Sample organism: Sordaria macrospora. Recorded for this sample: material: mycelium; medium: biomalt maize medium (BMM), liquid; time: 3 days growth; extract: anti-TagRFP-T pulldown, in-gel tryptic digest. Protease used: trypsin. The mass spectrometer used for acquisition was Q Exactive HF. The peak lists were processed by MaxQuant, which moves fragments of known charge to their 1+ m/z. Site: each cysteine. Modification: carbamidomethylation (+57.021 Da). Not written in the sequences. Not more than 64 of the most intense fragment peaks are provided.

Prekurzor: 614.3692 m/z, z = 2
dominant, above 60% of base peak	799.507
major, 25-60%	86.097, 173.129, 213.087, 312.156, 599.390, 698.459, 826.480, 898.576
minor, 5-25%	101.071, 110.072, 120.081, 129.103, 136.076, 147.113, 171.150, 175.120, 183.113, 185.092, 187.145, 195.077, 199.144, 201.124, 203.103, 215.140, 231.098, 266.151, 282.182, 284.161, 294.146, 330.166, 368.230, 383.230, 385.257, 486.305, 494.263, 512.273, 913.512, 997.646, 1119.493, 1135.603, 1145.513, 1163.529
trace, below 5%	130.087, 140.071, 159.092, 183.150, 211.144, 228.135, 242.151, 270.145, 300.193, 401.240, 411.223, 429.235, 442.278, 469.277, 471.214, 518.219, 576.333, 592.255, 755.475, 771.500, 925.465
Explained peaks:
mz,ion
175.120,y1 +R
385.257,y3 +PI
486.305,y4 +T
599.390,y5 +L
698.459,y6 +V
799.507,y7 +T
898.576,y8 +V
997.646,y9 +V
231.098,b2 +ET
330.166,b3 +V
429.235,b4 +V
368.230,y3-NH3
469.277,y4-NH3
213.087,b2-H2O
312.156,b3-H2O
411.223,b4-H2O
512.273,b5-H2O
203.103,a2
401.240,a4
171.150,internal VV-CO
173.129,internal TV-CO
183.113,internal TV-H2O
183.150,internal PI-CO
187.145,internal LT-CO
199.144,internal VV
201.124,internal TV
211.144,internal PI
215.140,internal LT
282.182,internal TVV-H2O
300.193,internal TVV
86.097,immonium L/I
Sequence: ETVVTVLTPIR
Probability: 0.99
Calculated mass: 1226.7234 Da
Precursor error: +0.3 ppm
Matched intensity: 70%
Source protein: 3-hydroxy-3-methylglutaryl coenzyme A reductase (SMACR_01392, A0A8S8ZVW0)
Neutral mass: 1226.724 Da
Order taken from the database: E1-T2, P9-I10